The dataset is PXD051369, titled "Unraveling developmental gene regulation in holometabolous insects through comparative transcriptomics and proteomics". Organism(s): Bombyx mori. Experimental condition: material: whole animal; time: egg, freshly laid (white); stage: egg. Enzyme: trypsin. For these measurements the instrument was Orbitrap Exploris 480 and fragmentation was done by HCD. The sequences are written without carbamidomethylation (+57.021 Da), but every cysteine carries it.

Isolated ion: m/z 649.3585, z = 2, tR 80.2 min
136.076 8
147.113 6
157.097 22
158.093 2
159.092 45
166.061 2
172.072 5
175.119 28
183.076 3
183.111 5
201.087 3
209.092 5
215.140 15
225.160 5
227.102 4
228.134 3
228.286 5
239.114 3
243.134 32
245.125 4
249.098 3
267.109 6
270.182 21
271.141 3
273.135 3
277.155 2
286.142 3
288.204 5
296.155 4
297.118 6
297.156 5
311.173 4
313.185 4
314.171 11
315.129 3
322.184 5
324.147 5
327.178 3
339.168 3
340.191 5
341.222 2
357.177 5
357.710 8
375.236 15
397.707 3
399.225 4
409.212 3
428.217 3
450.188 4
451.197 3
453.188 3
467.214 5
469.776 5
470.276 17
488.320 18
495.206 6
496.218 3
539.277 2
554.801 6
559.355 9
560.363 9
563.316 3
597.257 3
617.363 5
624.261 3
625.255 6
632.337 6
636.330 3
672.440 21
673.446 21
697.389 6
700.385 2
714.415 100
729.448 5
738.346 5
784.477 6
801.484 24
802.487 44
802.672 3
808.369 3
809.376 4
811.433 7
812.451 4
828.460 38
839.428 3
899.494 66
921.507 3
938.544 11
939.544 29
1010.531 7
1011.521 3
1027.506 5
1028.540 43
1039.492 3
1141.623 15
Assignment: GVLEANPELSIR (confidence 0.99)
Modifications: none
Elemental formula: C56H96N16O19
Error: -1.0 ppm
Share of listed intensity explained: 52%
Backbone bonds with an ion: 10 of 11
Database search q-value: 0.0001
Observed mass: 1296.702 Da
Residues the ladder does not order: G1-V2
Assignments: 157.097 = b2, 158.093 = y1-NH3, 175.119 = y1, 183.076 = int. EA-H2O, 201.087 = int. EA, 209.092 = int. PE-H2O, 215.140 = int. LE-CO, 227.102 = int. PE, 243.134 = int. LE, 270.182 = b3, 288.204 = y2, 297.118 = int. EAN-H2O, 314.171 = int. LEA, 315.129 = int. EAN, 357.710 = y6 2+, 375.236 = y3, 399.225 = b4, 428.217 = int. LEAN, 488.320 = y4, 617.363 = y5, 697.389 = y6-NH3, 714.415 = y6, 811.433 = y7-NH3, 828.460 = y7, 899.494 = y8, 1011.521 = y9-NH3, 1028.540 = y9, 1141.623 = y10
Probably co-isolated: GNWHELAILSR [z=2] - 172.072 = b2, 559.355 = y5, 672.440 = y6, 801.484 = y7, 938.544 = y8